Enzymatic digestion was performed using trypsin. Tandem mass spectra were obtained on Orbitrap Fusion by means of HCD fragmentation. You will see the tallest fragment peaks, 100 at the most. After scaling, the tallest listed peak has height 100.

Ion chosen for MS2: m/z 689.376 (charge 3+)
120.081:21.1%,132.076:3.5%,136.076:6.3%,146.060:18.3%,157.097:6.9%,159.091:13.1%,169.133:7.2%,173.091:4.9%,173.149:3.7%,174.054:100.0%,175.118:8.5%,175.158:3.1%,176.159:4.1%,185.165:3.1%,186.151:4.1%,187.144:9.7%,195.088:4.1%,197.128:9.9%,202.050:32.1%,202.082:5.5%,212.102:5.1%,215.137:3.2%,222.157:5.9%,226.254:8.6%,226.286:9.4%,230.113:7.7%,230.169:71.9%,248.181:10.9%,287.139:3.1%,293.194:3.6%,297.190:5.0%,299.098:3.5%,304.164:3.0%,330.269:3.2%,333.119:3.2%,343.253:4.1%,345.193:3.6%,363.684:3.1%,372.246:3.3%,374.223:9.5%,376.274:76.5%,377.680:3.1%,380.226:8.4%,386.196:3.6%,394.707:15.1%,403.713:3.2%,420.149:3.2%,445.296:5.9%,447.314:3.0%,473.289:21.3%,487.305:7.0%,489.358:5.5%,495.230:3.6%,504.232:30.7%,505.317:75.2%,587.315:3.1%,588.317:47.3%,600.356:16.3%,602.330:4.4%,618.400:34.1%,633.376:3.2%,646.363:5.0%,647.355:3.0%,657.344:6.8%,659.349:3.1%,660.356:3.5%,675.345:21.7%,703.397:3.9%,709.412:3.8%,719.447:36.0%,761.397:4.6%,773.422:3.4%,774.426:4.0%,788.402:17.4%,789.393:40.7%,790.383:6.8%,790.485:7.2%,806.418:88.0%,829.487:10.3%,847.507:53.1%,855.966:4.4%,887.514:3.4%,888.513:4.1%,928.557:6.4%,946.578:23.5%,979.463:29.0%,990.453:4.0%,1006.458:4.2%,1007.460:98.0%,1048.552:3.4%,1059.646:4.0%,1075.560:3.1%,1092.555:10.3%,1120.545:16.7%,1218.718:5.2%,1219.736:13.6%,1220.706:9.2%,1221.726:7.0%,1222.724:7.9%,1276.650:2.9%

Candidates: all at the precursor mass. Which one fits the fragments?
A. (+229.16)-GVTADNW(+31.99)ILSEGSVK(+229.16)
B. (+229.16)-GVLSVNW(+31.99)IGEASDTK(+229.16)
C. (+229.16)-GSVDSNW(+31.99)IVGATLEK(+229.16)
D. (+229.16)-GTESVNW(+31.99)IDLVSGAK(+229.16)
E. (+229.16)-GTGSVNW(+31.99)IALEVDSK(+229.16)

Result: C, (+229.16)-GSVDSNW(+31.99)IVGATLEK(+229.16).

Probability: 0.90
Assigned peaks:
mz,ion
157.097,VG internal
159.091,imm. W
173.091,AT internal
187.144,TL-CO internal
197.128,TL-H2O internal
202.082,SN internal
212.102,GAT-H2O internal
215.137,TL internal
230.113,GAT internal
230.169,tag ion
333.119,NW(+31.99) internal
374.223,b2
376.274,y1
420.149,SNW(+31.99) internal
445.296,a3
473.289,b3
487.305,y2-H2O
505.317,y2
588.317,b4
618.400,y3
647.355,a5
657.344,b5-H2O
675.345,b5
719.447,y4
761.397,a6
789.393,b6
790.485,y5
829.487,y6-H2O
847.507,y6
928.557,y7-H2O
946.578,y7
979.463,a7
1007.460,b7
1059.646,y8
1092.555,a8
1120.545,b8